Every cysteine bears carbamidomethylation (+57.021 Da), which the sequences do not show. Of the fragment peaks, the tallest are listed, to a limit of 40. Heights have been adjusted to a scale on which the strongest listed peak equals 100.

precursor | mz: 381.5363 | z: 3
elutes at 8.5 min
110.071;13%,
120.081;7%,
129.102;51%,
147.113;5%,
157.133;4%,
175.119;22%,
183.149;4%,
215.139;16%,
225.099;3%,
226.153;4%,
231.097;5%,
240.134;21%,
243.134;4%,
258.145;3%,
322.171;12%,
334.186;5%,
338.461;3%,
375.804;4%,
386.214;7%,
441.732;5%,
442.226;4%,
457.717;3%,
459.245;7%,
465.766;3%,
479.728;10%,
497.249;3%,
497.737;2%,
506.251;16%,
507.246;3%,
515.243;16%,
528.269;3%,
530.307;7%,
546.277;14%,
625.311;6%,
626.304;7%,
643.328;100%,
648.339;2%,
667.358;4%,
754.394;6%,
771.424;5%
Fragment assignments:
110.071  Imm-H
120.081  Imm-F
175.119  y1
215.139  a2
225.099  internal-SH
226.153  internal-KP
240.134  internal-EK-H2O
243.134  b2
258.145  internal-EK
322.171  y5++
386.214  y6++
441.732  y7-H2O++
442.226  internal-EKPS
459.245  y3
506.251  y8-H2O++
528.269  y4-H2O
546.277  y4
626.304  y5-NH3
643.328  y5
754.394  y6-NH3
771.424  y6
Shortlist:
1. LEEKPSHFR 99%
PTMs: none
Precursor error: -0.8 ppm
Backbone bonds with an ion: 6 of 8
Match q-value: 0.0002
Taxon: Bos taurus
Measured neutral mass: 1141.587 Da
Residues the ladder does not order: L1-E2, H7-F8

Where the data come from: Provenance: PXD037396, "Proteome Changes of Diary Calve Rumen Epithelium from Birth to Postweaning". The biological source of the sample is Bos taurus. Sample conditions: strain: Holstein; material: rumen epithelium. Digestion was done with trypsin. Note that the data were acquired on Q Exactive HF with HCD fragmentation.